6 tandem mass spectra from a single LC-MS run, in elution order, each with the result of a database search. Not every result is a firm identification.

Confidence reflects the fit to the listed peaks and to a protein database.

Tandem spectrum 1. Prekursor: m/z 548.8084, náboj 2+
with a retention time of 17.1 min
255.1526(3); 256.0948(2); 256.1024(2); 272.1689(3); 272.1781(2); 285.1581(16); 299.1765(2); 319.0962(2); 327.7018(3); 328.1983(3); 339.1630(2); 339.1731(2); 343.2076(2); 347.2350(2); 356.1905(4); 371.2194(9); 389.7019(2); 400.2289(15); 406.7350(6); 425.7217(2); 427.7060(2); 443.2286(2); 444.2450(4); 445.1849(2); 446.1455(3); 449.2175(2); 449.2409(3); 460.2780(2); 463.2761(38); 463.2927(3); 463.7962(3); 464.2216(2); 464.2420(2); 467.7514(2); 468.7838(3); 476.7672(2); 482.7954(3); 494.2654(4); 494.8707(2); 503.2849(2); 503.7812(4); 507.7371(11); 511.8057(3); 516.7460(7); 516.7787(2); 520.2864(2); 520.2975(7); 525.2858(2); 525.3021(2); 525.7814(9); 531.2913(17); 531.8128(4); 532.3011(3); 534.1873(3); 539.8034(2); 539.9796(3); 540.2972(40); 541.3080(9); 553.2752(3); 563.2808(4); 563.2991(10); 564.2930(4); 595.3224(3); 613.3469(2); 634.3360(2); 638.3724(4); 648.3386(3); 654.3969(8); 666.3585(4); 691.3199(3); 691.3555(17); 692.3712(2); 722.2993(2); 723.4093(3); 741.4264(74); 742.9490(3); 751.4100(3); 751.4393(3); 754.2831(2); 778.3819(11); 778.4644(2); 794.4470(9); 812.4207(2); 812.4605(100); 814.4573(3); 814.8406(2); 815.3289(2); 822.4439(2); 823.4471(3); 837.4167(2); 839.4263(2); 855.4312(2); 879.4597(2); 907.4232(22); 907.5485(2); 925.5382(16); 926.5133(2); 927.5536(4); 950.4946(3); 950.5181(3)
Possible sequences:
1. GNLASIH(cam)SLK (probable)
Mass error: -1.3 ppm
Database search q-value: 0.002
Precursor neutral mass: 1095.602 Da
Peak annotations: 812.4605 y7, 741.4264 y6, 540.2972 prec-NH3++, 463.2761 y8++, 285.1581 b3, 925.5382 y8, 541.3080 y4, 371.2194 y6++, 794.4470 y7-H2O, 654.3969 y5, 520.2975 y9++, 406.7350 y7++, 356.1905 b4, 950.4946 b9, 328.1983 a4, 723.4093 y6-H2O, 327.7018 y5++, 539.8034 prec-H2O++, 837.4167 b8, 347.2350 y3, 907.5485 y8-H2O, 339.1630 b4-NH3, 443.2286 b5

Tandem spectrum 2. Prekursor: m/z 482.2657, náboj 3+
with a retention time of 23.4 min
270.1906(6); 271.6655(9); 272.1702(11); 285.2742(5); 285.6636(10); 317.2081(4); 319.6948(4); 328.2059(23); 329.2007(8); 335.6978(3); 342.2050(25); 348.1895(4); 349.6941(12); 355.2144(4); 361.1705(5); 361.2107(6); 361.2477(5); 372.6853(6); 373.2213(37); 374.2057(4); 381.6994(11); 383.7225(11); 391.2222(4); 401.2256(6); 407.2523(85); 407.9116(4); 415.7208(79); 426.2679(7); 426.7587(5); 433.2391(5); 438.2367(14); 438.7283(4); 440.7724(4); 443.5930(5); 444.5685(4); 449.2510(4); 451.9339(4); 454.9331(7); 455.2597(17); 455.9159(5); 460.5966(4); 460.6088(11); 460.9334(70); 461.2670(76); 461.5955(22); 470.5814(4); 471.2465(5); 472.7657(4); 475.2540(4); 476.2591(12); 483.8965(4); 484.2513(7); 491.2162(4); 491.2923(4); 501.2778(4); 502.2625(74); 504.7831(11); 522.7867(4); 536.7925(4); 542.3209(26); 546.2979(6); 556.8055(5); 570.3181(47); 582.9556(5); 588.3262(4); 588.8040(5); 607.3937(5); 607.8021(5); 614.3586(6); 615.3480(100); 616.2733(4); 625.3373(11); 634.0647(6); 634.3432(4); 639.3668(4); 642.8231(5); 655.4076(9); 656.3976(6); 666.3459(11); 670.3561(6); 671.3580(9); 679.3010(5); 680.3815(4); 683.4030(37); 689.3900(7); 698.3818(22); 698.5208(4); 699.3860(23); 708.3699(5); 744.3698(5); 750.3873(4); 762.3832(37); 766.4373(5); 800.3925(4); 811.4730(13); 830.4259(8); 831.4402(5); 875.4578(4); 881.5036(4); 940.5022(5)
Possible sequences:
1. IRHYLM(ox)LQ(deam)TPR (confident)
Mass error: +6.6 ppm
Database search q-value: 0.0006
Precursor neutral mass: 1443.775 Da
Peak annotations: 615.3480 y5, 407.2523 b3, 415.7208 b6++, 461.2670 prec-CH4SO+++ 13C, 502.2625 y4, 460.9334 prec-CH4SO+++, 570.3181 b4, 762.3832 y6, 683.4030 b5, 373.2213 y3, 542.3209 a4, 342.2050 b5++, 698.3818 y6-CH4SO, 438.2367 y7++, 811.4730 y7-CH4SO, 476.2591 prec-H2O+++, 349.6941 y6-CH4SO++, 381.6994 y6++, 666.3459 y10++, 272.1702 y2, 285.6636 b4++, 655.4076 a5, 830.4259 b6, 484.2513 y4-H2O, 270.1906 b2, 372.6853 y6-H2O++, 744.3698 y6-H2O, 766.4373 b6-CH4SO, 491.2162 M(ox)LQ(deam)T internal, 536.7925 b8++, 875.4578 y7, 444.5685 y10+++, 355.2144 y3-H2O

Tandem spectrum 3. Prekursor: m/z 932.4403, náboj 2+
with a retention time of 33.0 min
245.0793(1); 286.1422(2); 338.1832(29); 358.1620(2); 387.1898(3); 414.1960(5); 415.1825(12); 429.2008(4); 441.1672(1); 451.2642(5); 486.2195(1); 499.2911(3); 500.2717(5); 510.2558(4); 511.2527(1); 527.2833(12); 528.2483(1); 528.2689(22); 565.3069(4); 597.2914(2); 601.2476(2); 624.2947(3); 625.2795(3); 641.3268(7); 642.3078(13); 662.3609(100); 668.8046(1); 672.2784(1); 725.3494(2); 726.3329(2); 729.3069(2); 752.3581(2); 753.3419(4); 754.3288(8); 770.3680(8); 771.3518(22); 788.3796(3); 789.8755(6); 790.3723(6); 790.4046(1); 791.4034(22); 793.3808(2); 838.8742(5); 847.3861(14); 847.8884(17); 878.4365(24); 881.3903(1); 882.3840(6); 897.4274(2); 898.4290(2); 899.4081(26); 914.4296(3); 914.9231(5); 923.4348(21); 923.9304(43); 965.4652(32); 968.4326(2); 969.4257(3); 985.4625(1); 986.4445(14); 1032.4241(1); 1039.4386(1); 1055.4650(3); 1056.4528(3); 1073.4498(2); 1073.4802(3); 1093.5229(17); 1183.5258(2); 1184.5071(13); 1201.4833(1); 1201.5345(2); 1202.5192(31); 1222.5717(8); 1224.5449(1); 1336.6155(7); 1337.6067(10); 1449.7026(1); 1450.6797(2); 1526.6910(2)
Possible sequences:
1. AVDQ(deam)LNEQSSEPNIYR (probable)
Mass error: +0.8 ppm
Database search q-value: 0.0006
Precursor neutral mass: 1862.866 Da
Peak annotations: 662.3609 y5, 923.9304 prec-NH3++, 965.4652 y8, 1202.5192 b11, 338.1832 y2, 899.4081 b8, 878.4365 y7, 771.3518 b7, 791.4034 y6, 528.2689 b5, 923.4348 prec-H2O++, 1093.5229 y9, 847.8884 y14++ 13C, 847.3861 y14++, 986.4445 b9, 642.3078 b6, 1184.5071 b11-H2O, 415.1825 b4, 754.3288 b7-NH3, 1222.5717 y10, 1336.6155 y11, 790.3723 y13++ 13C, 882.3840 b8-NH3, 789.8755 y13++, 838.8742 y14-NH3++, 451.2642 y3, 500.2717 a5, 753.3419 b7-H2O, 510.2558 b5-H2O, 565.3069 y4, 1073.4802 b10, 1056.4528 b10-NH3, 624.2947 b6-H2O, 969.4257 b9-NH3, 387.1898 a4, 1055.4650 b10-H2O, 625.2795 b6-NH3, 1526.6910 b14, 286.1422 b3, 968.4326 b9-H2O, 725.3494 y12++, 358.1620 DQ(deam)L internal, 668.8046 y11++, 881.3903 b8-H2O, 1449.7026 y12, 486.2195 Q(deam)LNE internal

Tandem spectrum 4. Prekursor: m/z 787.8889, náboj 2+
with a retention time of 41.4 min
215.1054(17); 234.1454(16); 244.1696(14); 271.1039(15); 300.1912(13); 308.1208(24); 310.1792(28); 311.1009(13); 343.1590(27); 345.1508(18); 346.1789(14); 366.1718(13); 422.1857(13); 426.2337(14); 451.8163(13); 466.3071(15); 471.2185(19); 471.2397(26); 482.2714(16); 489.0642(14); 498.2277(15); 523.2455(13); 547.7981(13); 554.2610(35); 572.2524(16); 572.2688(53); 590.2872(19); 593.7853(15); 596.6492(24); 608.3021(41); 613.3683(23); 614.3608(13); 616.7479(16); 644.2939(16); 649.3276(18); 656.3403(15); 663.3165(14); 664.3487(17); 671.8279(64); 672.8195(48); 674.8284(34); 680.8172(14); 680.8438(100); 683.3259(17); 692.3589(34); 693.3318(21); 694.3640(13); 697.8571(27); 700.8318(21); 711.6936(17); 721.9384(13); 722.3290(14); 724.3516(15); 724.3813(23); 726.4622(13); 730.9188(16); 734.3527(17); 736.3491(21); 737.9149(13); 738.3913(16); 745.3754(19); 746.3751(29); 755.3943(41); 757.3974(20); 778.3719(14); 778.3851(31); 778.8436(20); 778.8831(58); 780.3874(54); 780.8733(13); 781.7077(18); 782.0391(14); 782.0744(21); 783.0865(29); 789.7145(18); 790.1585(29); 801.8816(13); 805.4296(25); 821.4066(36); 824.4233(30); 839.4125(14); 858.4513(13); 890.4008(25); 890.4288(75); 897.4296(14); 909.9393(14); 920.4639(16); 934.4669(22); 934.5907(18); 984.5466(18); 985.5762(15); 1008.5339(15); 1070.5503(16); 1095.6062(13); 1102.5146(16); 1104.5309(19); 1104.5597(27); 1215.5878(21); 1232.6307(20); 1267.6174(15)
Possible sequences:
1. DVQQTLS(-h2o)PGDELYK (probable)
Mass error: +0.5 ppm
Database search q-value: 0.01
Precursor neutral mass: 1573.763 Da
Peak annotations: 680.8438 y12++, 890.4288 y8, 671.8279 y12-H2O++, 778.8831 prec-H2O++, 572.2688 b5, 608.3021 y11-NH3++, 821.4066 y7, 554.2610 b5-H2O, 310.1792 y2, 1104.5597 y10, 343.1590 b3, 1215.5878 y11-NH3, 1232.6307 y11, 471.2185 b4, 649.3276 y5-H2O, 215.1054 b2, 724.3516 y6

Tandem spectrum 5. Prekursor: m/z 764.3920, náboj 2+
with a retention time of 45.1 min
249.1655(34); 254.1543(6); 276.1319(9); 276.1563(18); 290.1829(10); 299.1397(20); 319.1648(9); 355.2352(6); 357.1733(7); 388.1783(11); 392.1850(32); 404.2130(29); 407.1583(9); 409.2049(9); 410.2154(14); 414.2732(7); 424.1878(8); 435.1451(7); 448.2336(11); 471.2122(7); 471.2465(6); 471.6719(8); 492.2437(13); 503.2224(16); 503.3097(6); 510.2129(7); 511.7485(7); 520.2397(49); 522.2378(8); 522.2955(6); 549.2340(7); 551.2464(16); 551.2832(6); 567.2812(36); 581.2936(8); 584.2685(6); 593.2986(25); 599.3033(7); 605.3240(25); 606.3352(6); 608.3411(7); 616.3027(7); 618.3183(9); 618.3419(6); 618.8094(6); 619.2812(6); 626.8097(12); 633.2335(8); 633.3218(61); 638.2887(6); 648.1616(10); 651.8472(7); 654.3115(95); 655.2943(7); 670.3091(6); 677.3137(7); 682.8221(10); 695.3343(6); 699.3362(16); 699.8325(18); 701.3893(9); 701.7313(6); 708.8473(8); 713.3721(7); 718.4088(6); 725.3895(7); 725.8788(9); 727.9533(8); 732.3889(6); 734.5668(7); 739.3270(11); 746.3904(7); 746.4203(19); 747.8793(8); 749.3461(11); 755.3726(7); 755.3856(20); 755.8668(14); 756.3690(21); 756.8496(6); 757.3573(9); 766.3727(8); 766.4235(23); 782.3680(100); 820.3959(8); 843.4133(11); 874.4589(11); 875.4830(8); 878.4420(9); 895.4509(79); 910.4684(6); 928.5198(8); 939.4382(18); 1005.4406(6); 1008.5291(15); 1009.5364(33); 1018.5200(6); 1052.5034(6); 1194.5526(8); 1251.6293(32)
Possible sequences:
1. LYDQLLQSYQQ(deam)K (probable)
Mass error: +5.1 ppm
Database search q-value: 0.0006
Precursor neutral mass: 1526.769 Da
Peak annotations: 782.3680 y6, 654.3115 y5, 895.4509 y7, 633.3218 b5, 520.2397 b4, 567.2812 y4, 392.1850 b3, 1251.6293 y10, 404.2130 y3, 756.3690 prec-NH3++ 13C, 755.3856 prec-H2O++, 746.4203 b6, 276.1563 y2, 699.8325 y11-NH3++ 13C, 699.3362 y11-NH3++, 503.2224 b4-NH3, 1008.5291 y8, 755.8668 prec-NH3++, 492.2437 a4, 874.4589 b7, 448.2336 y7++, 878.4420 y7-NH3, 407.1583 YDQ internal, 616.3027 b5-NH3, 355.2352 QLL internal

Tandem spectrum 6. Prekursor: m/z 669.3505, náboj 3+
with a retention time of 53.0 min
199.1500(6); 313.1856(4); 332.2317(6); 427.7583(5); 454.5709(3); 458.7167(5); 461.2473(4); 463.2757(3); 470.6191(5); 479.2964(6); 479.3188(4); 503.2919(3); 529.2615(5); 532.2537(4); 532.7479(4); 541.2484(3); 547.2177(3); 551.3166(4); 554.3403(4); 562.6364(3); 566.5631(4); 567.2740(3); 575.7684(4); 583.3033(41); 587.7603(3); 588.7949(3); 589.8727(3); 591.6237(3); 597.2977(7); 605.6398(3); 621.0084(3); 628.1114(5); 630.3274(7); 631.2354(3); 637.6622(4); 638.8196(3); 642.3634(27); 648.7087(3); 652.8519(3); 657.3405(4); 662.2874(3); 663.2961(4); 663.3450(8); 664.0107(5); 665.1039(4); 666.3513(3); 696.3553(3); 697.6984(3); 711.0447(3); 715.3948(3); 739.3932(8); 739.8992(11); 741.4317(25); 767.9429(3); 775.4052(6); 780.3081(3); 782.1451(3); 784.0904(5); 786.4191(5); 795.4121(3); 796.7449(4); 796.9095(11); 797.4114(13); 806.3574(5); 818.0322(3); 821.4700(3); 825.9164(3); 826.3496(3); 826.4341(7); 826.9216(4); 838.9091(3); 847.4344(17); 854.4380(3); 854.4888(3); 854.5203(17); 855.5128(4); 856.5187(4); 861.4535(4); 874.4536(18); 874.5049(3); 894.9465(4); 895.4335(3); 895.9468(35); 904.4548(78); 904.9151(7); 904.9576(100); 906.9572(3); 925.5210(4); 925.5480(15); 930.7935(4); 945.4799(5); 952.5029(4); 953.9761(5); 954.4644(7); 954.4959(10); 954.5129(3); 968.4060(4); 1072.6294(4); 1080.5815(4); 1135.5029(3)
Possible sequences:
1. VVNTDYNQFAIVYFK(cam)K (likely)
2. VVNTDYNQFAIVYFKK(cam) (unlikely)
Positional isomers that this scan does not fully resolve.
Precursor neutral mass: 2005.030 Da
Peak annotations (best match): 904.9576 y14++ 13C, 904.4548 y14++, 895.9468 y14-NH3++, 642.3634 y4, 741.4317 y5, 847.4344 y13++, 854.5203 y6, 925.5480 y7, 797.4114 y12++ 13C, 796.9095 y12++, 739.8992 y11++ 13C, 739.3932 y11++, 663.3450 prec-H2O+++, 332.2317 y2, 479.2964 y3, 953.9761 y15++, 806.3574 b7, 529.2615 b5, 427.7583 y6++, 945.4799 y15-NH3++, 313.1856 b3, 1072.6294 y8, 895.4335 y14-H2O++, 463.2757 y7++, 1135.5029 b10-NH3, 838.9091 y13-NH3++

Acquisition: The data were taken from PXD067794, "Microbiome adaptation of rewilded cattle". Organism(s): Bos taurus. Protease: trypsin. The mass spectrometer was timsTOF Pro.